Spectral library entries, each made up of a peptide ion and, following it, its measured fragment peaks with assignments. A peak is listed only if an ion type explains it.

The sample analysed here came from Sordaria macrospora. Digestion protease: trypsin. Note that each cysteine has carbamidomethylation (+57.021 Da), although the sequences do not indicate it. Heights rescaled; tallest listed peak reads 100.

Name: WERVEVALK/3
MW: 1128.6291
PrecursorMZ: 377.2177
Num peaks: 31
84.045 2 imm E-H2O
84.081 56 imm K-NH3
86.097 100 imm L/I
102.056 5 imm E
129.103 67 y1-H2O
130.087 55 y1-NH3
147.113 63 y1
159.092 52 imm W
228.106 3 b3-NH3^2
242.186 6 y2-H2O
260.197 18 y2
331.233 13 y3
342.162 8 b5-NH3^2
371.541 11 precursor-NH3^3
385.219 3 internal-ERV
391.695 4 b6-NH3^2
407.762 9 y7^2
427.211 6 b7-NH3^2
430.304 7 y4
463.278 7 y8-H2O^2
514.260 11 internal-ERVE
559.345 2 y5
658.411 2 y6
683.309 12 b5-NH3
700.340 7 b5
782.377 15 b6-NH3
799.413 3 b6
842.451 3 a7
853.420 23 b7-NH3
870.439 5 b7
943.558 77 y8
Match probability: 0.99

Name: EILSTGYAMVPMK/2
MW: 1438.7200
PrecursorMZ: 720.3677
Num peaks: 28
102.055 2 a1
129.102 3 y1-H2O
130.086 3 y1-NH3
136.075 3 imm Y
147.112 10 y1
197.128 11 internal-VP
215.139 83 a2
225.123 11 b2-H2O
243.134 47 b2
278.153 7 y2
292.128 4 internal-GYA
322.139 2 internal-TGY
338.206 11 b3-H2O
356.214 4 b3
357.196 2 y3-H2O
375.205 100 y3
423.170 2 internal-GYAM
425.239 5 b4-H2O
474.275 15 y4
490.248 2 y9-H2O^2
605.316 8 y5
676.349 16 y6
817.402 2 b8-H2O
839.417 11 y7
896.436 28 y8
997.484 20 y9
1084.512 32 y10
1197.605 16 y11
Match probability: 0.99

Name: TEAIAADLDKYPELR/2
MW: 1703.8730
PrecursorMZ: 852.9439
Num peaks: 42
157.134 6 internal-AI-CO
175.119 15 y1
185.128 6 internal-AI
203.103 14 a2
213.087 2 b2-H2O
231.097 58 b2
256.164 2 internal-AIA
258.108 3 internal-AAD
284.124 6 b3-H2O
288.202 33 y2
302.134 100 b3
314.170 1 internal-EAI
357.211 1 internal-LDK
371.190 3 internal-IAAD
387.224 14 a4
397.207 2 b4-H2O
415.221 13 b4
417.243 2 y3
468.244 8 b5-H2O
486.251 6 b5
497.268 2 y4-NH3
514.298 36 y4
539.276 2 b6-H2O
610.318 3 y10^2
645.837 5 y11^2
672.317 8 b7
677.360 24 y5
702.374 2 y12^2
737.900 2 y13^2
805.458 40 y6
844.439 4 precursor-NH3^2
920.482 25 y7
1033.563 28 y8
1130.585 2 y9-H2O
1131.568 2 y9-NH3
1148.593 41 y9
1174.577 2 b11-NH3
1191.588 9 b11
1219.630 51 y10
1290.675 32 y11
1403.745 2 y12
1474.778 2 y13
Match probability: 0.99

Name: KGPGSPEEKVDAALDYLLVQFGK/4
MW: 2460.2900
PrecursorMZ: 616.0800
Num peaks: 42
185.165 7 internal-LV-CO
186.123 4 b2
187.071 2 internal-DA
201.123 4 internal-LD-CO
204.134 15 y2
213.160 3 internal-LV
227.173 3 internal-LL
228.134 9 internal-VQ
229.116 2 internal-LD
249.159 3 internal-YL-CO
251.102 7 internal-DY-CO
256.167 5 internal-AAL
258.108 7 internal-DAA
277.153 2 internal-YL
279.097 4 internal-DY
299.136 2 internal-GPGS
304.163 5 b9^3
341.217 8 internal-LVQ
351.203 44 y3
371.193 4 internal-DAAL
392.181 3 internal-LDY
414.236 2 internal-KVDA
427.228 11 b5
461.251 10 y4-H2O
462.232 21 y4-NH3
479.260 29 y4
488.286 3 internal-LVQF
562.787 2 b11^2
578.330 68 y5
598.305 4 b12^2
653.323 3 b7
691.415 100 y6
782.365 10 b8
804.504 19 y7
910.452 3 b9
967.543 4 y8
1009.524 5 b10
1124.538 5 b11
1266.630 21 b13
1379.700 5 b14
1494.741 75 b15
1657.789 16 b16
Match probability: 0.99

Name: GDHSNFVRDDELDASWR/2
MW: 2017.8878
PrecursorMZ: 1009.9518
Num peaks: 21
159.091 4 imm W
175.118 20 y1
292.105 3 b3-H2O
310.113 3 b3
361.199 2 y2
448.228 2 y3
519.266 100 y4
634.287 2 y5
658.254 4 b6
747.381 5 y6
876.418 27 y7
991.448 14 y8
1001.441 6 precursor-NH3^2
1028.449 13 b9
1106.474 6 y9
1143.479 23 b10
1245.539 3 y10-NH3
1272.526 4 b11
1483.615 7 b13-NH3
1500.641 21 b13
1844.783 5 b16
Match probability: 0.99

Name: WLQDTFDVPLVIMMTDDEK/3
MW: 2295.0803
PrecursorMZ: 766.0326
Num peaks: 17
159.090 13 imm W
183.149 55 internal-PL-CO
211.144 44 internal-PL
258.146 12 y2-H2O
272.176 20 a2
276.154 42 y2
310.210 24 internal-VPL
391.181 18 y3
461.147 13 internal-TDDE
506.207 26 y4
607.252 47 y5
738.294 96 y6
869.330 100 y7
906.398 48 b7
982.411 65 y8
1005.468 37 b8
1081.484 79 y9
Match probability: 0.99